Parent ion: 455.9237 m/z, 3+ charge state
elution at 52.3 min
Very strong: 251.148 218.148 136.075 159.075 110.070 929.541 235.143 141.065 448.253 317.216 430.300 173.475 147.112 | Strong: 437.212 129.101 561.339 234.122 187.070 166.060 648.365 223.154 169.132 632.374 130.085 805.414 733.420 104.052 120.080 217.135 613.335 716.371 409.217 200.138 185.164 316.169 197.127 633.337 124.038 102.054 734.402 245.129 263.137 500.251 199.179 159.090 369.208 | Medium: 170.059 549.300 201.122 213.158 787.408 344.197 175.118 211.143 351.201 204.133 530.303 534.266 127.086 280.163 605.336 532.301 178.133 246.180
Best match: GELHPVTAMLVAK
Confidence: almost certain
Molecular formula: C61H104N16O17S
Precursor mass error: +0.5 ppm
Stretches of unproven order: G1-E2, L3-H4
Peak assignments: {"y1": 147.112, "y2": 218.148, "y3": 317.216, "y4": 430.300, "y5": 561.339, "y6": 632.374, "y7": 733.420, "y9": 929.541, "b2": 187.070, "b4": 437.212, "b5": 534.266, "b6": 633.337, "b8": 805.414, "y1-H2O": 129.101, "y1-NH3": 130.085, "y2-H2O": 200.138, "y2-NH3": 201.122, "b7-H2O": 716.371, "b8-H2O": 787.408, "a2": 159.075, "a4": 409.217, "a6": 605.336, "internal PV-CO": 169.132, "internal LV-CO": 185.164, "internal PV": 197.127, "internal LV": 213.158, "internal ML-CO": 217.135, "internal LH-CO": 223.154, "internal ML": 245.129, "internal LH": 251.148, "internal AML": 316.169, "internal MLV": 344.197, "internal PVTA": 369.208, "internal PVTAM": 500.251, "internal PVTAML": 613.335, "Imm-E": 102.054, "Imm-M": 104.052, "Imm-H": 110.070}

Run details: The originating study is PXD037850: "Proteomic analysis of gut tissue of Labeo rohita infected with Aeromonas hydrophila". Organism(s): Labeo rohita. Recorded for this sample: material: intestine tissue; treatment: vehicle (PBS injection); time: 48 hours post infection. Proteins were cut into peptides with trypsin. Spectra were recorded on Orbitrap Fusion using HCD fragmentation.